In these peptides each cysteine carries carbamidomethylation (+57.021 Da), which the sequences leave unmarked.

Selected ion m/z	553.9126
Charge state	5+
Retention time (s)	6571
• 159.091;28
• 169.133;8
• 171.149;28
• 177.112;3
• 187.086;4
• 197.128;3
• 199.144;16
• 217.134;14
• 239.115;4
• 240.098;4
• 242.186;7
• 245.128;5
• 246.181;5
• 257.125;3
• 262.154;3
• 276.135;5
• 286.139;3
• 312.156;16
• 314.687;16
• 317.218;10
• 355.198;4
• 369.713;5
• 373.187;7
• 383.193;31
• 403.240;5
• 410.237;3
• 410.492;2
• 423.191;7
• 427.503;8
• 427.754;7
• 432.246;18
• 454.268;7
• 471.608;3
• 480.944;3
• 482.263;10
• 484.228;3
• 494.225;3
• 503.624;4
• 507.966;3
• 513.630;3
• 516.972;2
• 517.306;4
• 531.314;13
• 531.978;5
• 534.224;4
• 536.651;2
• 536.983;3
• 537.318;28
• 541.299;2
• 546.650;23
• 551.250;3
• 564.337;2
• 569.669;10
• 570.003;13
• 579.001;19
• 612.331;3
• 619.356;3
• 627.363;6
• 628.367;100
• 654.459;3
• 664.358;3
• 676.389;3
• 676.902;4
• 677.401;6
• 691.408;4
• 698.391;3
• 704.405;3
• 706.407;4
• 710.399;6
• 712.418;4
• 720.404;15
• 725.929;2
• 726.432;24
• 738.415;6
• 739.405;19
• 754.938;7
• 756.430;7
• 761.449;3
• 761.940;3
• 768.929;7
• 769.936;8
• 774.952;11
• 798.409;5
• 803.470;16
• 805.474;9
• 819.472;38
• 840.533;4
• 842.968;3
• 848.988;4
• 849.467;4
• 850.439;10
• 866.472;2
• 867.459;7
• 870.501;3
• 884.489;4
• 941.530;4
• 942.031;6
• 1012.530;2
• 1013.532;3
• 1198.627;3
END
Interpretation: VVLKTLWKHQFAWPFQQPVDAVK
How sure: 0.99
Other contenders: -
Modified residues: none | Molecular formula: C135H201N33O30 | Protein: Bromodomain-containing protein 4 (BRD4, O60885)
Explained peaks: 246.18 y2, 317.22 y3, 432.25 y4, 531.31 y5, 628.37 y6, 314.69 y6²⁺, 756.43 y7, 884.49 y8, 199.14 b2, 654.46 b6, 840.53 b7, 726.43 b12²⁺, 819.47 b13²⁺, 546.65 b13³⁺, 579.00 b14³⁺, 941.53 b15²⁺, 738.42 y7-H2O, 739.41 y7-NH3, 369.71 y7-H2O²⁺, 866.47 y8-H2O, 867.46 y8-NH3, 1013.53 y9-H2O, 171.15 a2, 169.13 internal PV-CO, 197.13 internal PV, 217.13 internal PF-CO, 242.19 internal LK, 245.13 internal PF, 257.13 internal QQ, 276.14 internal QF, 286.14 internal VDA, 312.16 internal PVD, 373.19 internal PFQ, 383.19 internal PVDA, 482.26 internal PVDAV, 484.23 internal HQFA, 159.09 imm(W), 942.03 b15²⁺ iso1

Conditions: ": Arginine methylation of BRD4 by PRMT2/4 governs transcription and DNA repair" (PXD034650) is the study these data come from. The sample under study is from Homo sapiens. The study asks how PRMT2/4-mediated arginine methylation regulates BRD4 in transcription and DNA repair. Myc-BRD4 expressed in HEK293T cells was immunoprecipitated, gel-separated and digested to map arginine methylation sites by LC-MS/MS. Experimental condition: strain: HEK293T; material: Myc-BRD4 immunoprecipitate gel band; genotype: overexpression of Myc-BRD4. Digest: trypsin. Precursors were fragmented using HCD; instrument: Orbitrap Fusion Lumos.